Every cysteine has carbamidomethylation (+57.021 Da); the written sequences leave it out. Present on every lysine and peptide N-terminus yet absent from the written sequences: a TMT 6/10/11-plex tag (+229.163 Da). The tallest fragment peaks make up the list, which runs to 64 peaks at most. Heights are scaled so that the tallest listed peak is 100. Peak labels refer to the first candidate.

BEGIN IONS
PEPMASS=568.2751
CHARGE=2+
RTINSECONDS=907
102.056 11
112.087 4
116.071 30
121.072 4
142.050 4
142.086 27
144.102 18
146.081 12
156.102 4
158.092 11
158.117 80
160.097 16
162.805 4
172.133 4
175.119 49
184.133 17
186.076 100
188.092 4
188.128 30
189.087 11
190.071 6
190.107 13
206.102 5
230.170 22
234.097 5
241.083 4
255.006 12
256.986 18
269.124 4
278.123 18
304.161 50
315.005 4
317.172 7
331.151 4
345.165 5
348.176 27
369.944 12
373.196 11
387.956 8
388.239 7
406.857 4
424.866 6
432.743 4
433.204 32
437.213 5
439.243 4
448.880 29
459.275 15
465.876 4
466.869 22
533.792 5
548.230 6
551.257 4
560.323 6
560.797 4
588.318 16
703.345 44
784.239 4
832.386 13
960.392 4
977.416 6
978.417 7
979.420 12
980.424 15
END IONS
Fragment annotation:
175.119 y1 +R
304.161 y2 +E
433.204 y3 +E
548.230 y4 +D
388.239 b2 +GT
459.275 b3 +A
588.318 b4 +E
703.345 b5 +D
832.386 b6 +E
158.092 y1-17
560.323 a4
102.056 imm E
112.087 imm R-17
230.170 intact tag
Hits:
* GTAEDEER 99%
Mods: only the fixed ones
Chemical formula: C42[13C]4H75N12[15N]O20
Precursor error: +0.1 ppm
Source protein: Carnosine N-methyltransferase (Carnmt1, Q80UY1)
Location: 44-51
Order not shown by the fragments: G1-T2

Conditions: Taxonomy: Mus musculus. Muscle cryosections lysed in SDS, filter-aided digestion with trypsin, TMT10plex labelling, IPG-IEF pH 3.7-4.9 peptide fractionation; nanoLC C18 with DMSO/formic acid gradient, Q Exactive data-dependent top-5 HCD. The sample: strain: C57BL/6 background; material: tibialis anterior muscle; health: mixed: healthy and Duchenne muscular dystrophy models; time: 16 weeks of age; multiplexed genotypes: wild type, mdx, mdx52 (3 mice each); fraction: IEF fraction 16. The proteins were cleaved with trypsin. Data were collected with HCD fragmentation on Q Exactive.